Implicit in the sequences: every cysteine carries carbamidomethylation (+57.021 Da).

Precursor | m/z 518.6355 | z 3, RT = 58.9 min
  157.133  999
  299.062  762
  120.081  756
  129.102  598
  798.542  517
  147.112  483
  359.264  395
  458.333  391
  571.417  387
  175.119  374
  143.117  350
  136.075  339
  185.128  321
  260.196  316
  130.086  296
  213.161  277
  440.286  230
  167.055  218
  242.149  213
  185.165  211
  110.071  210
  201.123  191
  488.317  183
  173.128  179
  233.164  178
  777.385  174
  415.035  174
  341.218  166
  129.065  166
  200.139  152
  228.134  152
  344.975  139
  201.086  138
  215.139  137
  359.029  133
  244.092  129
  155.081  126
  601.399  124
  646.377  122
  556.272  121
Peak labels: 147.112 y1 +K | 260.196 y2 +I | 359.264 y3 +V | 458.333 y4 +V | 571.417 y5 +L | 798.542 y8 +GGL | 185.128 b2 +AL | 242.149 b3 +G | 556.272 b6 +AEN | 129.102 y1-H2O | 130.086 y1-NH3 | 157.133 a2 | 228.134 int(GGL) | 244.092 int(EGG) | 341.218 int(GGLL)
Assignment: ALGAENAEGGLLVVIK (99%)
Modified residues: none | Error: +1.4 ppm | Matched intensity: 48% | Bond coverage: 9 of 15 | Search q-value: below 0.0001 | Source protein: ABC transporter domain-containing protein (PHATRDRAFT_27838, B7G0T6) | Residues: 328-343 | Order not shown by the fragments: A1-L2, A4-N6, A7-E8, G9-L11

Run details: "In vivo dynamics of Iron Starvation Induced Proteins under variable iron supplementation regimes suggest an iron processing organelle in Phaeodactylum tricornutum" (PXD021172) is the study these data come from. Taxon: Phaeodactylum tricornutum. Sample details: material: cells. Protease for the digest: trypsin. The experiment used Q Exactive Plus as its mass spectrometer.